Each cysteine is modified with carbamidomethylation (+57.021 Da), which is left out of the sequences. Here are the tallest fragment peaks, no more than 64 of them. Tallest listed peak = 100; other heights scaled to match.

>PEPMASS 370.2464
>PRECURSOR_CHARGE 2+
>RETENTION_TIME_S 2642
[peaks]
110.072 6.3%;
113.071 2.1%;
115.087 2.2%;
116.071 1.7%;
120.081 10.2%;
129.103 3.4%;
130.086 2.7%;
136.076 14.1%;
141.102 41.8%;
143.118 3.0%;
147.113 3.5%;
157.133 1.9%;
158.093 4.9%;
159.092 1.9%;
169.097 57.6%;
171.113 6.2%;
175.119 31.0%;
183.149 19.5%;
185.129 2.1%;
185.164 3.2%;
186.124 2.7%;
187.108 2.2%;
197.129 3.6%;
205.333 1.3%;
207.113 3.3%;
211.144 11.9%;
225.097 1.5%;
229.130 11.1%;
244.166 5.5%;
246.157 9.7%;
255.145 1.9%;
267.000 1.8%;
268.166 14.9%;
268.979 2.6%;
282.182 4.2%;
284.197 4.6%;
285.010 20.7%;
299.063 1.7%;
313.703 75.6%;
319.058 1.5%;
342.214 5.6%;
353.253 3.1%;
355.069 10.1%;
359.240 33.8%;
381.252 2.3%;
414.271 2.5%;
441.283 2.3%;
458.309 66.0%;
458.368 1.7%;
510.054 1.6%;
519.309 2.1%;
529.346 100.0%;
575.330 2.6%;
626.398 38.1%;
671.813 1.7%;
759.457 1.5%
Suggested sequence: LPAVIAR, confident
Formula: C34H62N10O8; Monoisotopic mass: 738.4752 Da; Precursor error: +4.1 ppm; Backbone bonds with an ion: 6 of 6; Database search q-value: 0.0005
Labelled peaks: 529.346 -> y5; 313.703 -> y6^2; 458.309 -> y4; 169.097 -> internal PA; 141.102 -> internal PA-CO; 626.398 -> y6; 359.240 -> y3; 175.119 -> y1; 183.149 -> a2; 268.166 -> internal PAV; 211.144 -> b2; 229.130 -> y2-NH3; 246.157 -> y2; 171.113 -> internal AV; 342.214 -> y3-NH3; 158.093 -> y1-NH3; 284.197 -> internal AVI; 282.182 -> b3; 353.253 -> a4; 143.118 -> internal AV-CO; 381.252 -> b4; 441.283 -> y4-NH3; 185.129 -> internal IA; 157.133 -> internal IA-CO

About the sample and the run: enzyme=trypsin. Spectra from Q Exactive, fragmentation method HCD.